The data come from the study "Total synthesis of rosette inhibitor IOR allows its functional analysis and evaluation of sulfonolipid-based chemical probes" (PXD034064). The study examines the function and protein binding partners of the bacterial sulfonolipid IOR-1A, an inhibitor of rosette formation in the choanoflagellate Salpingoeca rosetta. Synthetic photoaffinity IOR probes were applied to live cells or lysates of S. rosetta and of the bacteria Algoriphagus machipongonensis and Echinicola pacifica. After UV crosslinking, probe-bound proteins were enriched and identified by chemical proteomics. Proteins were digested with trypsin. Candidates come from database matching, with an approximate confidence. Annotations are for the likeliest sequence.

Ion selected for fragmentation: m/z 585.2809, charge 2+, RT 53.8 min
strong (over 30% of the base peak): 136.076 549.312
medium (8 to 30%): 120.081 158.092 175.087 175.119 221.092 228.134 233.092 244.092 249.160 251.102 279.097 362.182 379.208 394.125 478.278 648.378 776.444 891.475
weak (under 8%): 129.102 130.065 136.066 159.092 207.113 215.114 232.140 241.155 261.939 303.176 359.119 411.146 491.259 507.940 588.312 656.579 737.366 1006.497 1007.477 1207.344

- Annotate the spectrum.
  F immonium (120.081), Y immonium (136.076), y1-NH3 (158.092), y1 (175.119), y2-NH3 (215.114), int QV (228.134), y2 (232.140), int DQ (244.092), a2 (251.102), b2 (279.097), int DDQ (359.119), y3-NH3 (362.182), y3 (379.208), b3 (394.125), y4 (478.278), y5 (549.312), y6 (648.378), y7 (776.444), y8 (891.475), y9 (1006.497)

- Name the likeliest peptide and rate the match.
  YDDQVAVFGR
Certainty: near certain

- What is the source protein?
  E1 ubiquitin-activating enzyme (PTSG_08720, F2UKH6, Salpingoeca rosetta), residues 431 to 440.

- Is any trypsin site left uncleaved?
  No missed cleavages.